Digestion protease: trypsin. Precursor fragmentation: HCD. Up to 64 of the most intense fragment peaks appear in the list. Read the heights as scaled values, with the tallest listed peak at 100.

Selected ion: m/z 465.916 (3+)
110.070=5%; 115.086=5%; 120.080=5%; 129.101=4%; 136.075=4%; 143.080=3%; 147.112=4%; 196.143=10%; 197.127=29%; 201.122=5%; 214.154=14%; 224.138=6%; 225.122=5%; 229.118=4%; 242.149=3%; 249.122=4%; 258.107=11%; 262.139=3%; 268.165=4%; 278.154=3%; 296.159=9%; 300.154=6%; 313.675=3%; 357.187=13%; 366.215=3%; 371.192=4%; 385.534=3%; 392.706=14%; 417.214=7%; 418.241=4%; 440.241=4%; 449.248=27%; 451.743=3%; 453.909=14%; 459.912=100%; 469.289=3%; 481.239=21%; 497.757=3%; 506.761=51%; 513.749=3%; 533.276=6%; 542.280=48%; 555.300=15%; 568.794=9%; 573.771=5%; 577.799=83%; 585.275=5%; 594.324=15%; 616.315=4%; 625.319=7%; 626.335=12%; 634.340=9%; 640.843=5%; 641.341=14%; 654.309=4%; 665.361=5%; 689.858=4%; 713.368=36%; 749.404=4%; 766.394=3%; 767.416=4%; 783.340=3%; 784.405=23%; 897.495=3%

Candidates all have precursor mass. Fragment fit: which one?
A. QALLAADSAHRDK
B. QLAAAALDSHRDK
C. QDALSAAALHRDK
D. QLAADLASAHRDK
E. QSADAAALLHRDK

Final answer: D, QLAADLASAHRDK.

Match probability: 99%
Fragment assignments: 110.070 [immonium H], 115.086 [internal AA-CO], 129.101 [y1-H2O], 143.080 [internal AA], 147.112 [y1], 201.122 [internal DL-CO], 214.154 [a2], 224.138 [b2-H2O], 225.122 [b2-NH3], 229.118 [internal DL], 242.149 [b2], 258.107 [internal AAD], 262.139 [y2], 278.154 [y4++], 296.159 [b3-NH3], 300.154 [internal ADL], 313.675 [y5++], 357.187 [y6++], 366.215 [b4-H2O], 371.192 [internal LAAD], 385.534 [y11+++], 392.706 [y7++], 418.241 [y3], 440.241 [y8-H2O++], 449.248 [y8++], 459.912 [parent-H2O+++], 481.239 [b5-H2O], 497.757 [y9-H2O++], 506.761 [y9++], 533.276 [y10-H2O++], 542.280 [y10++], 555.300 [y4], 568.794 [y11-H2O++], 577.799 [y11++], 594.324 [b6-H2O], 616.315 [b12-H2O++], 625.319 [b12++], 626.335 [y5], 634.340 [y12++], 665.361 [b7-H2O], 713.368 [y6], 766.394 [y7-H2O], 784.405 [y7], 897.495 [y8]